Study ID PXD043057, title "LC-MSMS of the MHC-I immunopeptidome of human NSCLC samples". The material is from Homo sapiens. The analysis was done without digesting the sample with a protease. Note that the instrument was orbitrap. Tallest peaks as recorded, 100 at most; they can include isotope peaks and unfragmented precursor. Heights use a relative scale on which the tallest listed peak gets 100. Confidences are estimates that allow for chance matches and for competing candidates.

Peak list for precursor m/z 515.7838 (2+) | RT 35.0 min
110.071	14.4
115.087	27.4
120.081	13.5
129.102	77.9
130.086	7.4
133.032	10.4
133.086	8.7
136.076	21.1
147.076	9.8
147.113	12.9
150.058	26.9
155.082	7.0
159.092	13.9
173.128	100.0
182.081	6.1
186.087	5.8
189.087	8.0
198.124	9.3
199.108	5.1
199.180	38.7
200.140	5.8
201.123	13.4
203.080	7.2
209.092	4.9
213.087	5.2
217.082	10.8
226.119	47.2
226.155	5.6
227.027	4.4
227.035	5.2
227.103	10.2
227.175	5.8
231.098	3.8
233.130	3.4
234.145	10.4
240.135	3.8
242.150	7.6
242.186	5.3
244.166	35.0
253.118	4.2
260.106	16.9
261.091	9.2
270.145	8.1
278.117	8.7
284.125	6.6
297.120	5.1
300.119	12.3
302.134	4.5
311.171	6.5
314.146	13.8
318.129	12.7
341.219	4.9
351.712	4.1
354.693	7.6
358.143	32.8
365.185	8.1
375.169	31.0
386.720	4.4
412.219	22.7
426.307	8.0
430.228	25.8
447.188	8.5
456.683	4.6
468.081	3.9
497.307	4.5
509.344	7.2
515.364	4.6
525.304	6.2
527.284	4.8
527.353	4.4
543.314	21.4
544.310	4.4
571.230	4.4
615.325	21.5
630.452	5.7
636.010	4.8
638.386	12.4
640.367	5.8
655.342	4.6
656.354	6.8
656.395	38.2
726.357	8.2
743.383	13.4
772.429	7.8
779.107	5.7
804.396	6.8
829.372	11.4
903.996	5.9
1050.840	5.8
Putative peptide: ILKATEPQM
Confidence: almost certain
Other candidates: -
Mass error: +0.2 ppm | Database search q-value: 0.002 | Protein: Pre-mRNA-processing-splicing factor 8 (PRPF8, Q6P2Q9) | Position in protein: 1906-1914 | Order not shown by the fragments: K3-A4
Peaks accounted for: y1+ = 150.058, a2+ = 199.180, b2+ = 227.175, y2-H2O+ = 260.106, y2-NH3+ = 261.091, y2+ = 278.117, ATE-H2O internal = 284.125, ATE internal = 302.134, y3-NH3+ = 358.143, y3+ = 375.169, b4+ = 426.307, KATE internal = 430.228, b5-H2O+ = 509.344, b5+ = 527.353, b6-H2O+ = 638.386, b6+ = 656.395, y7+ = 804.396